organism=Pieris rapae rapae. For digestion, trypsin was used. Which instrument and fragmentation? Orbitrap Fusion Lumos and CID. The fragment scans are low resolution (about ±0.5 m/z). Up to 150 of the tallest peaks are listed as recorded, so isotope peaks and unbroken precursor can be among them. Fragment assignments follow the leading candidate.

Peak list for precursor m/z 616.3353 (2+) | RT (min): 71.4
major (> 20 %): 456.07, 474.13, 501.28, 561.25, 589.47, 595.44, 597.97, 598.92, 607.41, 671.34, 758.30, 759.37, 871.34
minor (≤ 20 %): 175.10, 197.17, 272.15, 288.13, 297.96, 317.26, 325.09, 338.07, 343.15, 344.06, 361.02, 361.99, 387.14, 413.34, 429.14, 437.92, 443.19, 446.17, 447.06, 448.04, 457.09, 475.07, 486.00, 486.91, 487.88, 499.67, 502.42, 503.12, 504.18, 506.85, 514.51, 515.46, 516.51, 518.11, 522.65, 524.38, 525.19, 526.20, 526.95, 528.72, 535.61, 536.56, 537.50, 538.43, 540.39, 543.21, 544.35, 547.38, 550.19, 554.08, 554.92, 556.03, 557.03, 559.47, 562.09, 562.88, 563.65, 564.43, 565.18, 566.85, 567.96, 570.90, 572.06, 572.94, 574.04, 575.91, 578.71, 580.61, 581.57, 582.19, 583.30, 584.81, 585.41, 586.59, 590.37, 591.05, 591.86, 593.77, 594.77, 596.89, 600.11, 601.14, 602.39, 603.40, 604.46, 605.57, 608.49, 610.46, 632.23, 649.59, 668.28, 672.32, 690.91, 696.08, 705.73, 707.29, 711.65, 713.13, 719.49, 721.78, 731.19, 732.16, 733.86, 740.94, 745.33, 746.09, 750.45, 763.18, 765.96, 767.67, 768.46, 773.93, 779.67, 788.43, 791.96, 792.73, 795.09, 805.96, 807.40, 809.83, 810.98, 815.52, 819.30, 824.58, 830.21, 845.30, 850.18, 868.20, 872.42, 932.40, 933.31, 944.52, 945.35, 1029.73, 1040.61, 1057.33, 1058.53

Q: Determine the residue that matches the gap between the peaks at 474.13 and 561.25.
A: Gap: 87.12 | Match: serine (S) | Residue mass: 87.03

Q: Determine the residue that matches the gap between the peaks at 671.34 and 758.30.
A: The residue mass of serine (S) is 87.03, which matches the gap of 86.96.

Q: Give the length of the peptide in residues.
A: Residues: 12.

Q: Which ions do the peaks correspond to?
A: y_2 at 288.13 | b_4-H2O at 343.15 | b_4 at 361.02 | b_4 M+1 at 361.99 | y_3 at 387.14 | a_5 at 446.17 | b_5-H2O at 456.07 | b_5 at 474.13 | b_5 M+1 at 475.07 | y_4 at 501.28 | y_4 M+1 at 502.42 | y_10²⁺ at 515.46 | b_6-H2O at 543.21 | b_6 at 561.25 | b_6 M+1 at 562.09 | prec-H2O²⁺ at 607.41 | y_6 at 671.34 | y_6 M+1 at 672.32 | b_8 at 731.19 | b_8 M+1 at 732.16 | y_7 at 758.30 | y_7 M+1 at 759.37 | b_9 at 845.30 | y_8 at 871.34 | y_8 M+1 at 872.42

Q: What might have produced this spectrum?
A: DSGTISGLNVLR
Probability: 99%

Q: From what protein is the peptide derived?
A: Heat shock 70 kDa protein cognate 4 (HSC70, A0A060AEV4), residues 161 to 172; it is shared, with other genes numbering 2.

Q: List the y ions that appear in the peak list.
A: y2, y3, y4, y6, y7, y8 and y10.

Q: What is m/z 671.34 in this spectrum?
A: The peak at m/z 671.34 is y_6: the last 6 residues (GLNVLR), charge 1+.

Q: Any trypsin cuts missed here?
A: None.